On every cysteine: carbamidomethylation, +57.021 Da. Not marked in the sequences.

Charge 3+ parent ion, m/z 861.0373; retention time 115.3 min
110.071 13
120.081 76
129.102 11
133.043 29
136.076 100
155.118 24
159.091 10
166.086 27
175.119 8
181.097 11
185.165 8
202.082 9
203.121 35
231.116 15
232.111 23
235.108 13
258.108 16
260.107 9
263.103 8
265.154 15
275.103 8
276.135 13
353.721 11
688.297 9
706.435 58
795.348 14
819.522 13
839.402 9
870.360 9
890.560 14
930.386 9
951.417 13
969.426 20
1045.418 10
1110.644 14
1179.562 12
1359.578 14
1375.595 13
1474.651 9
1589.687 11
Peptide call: VMSNLDSNRDNEVDFQEYCVF
Reliability: good
Monoisotopic mass: 2580.0897 Da
Precursor mass error: +0.1 ppm
Cleavages seen: 6 of 20
Measured neutral mass: 2580.090 Da
Residues whose order the peaks leave open: V1-M2, S3-E12, F15-C19
Interpreted peaks:
110.071 13 ?
120.081 76 F immonium
129.102 11 ?
133.043 29 C(cam) immonium
136.076 100 Y immonium
155.118 24 ?
159.091 10 ?
166.086 27 y1
175.119 8 ?
181.097 11 ?
185.165 8 ?
202.082 9 internal SN
203.121 35 a2
231.116 15 b2
232.111 23 internal CV-CO
235.108 13 internal DF-CO
258.108 16 internal QE
260.107 9 internal CV
263.103 8 internal DF
265.154 15 y2
275.103 8 ?
276.135 13 internal FQ
353.721 11 ?
688.297 9 b12^2
706.435 58 ?
795.348 14 b14^2
819.522 13 ?
839.402 9 ?
870.360 9 ?
890.560 14 ?
930.386 9 ?
951.417 13 ?
969.426 20 ?
1045.418 10 ?
1110.644 14 ?
1179.562 12 ?
1359.578 14 ?
1375.595 13 b12
1474.651 9 b13
1589.687 11 b14

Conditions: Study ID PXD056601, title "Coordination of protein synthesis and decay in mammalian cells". Biological source: Mus musculus. The sample was digested using trypsin. Instrument: Orbitrap Exploris 480 (fragmentation by HCD).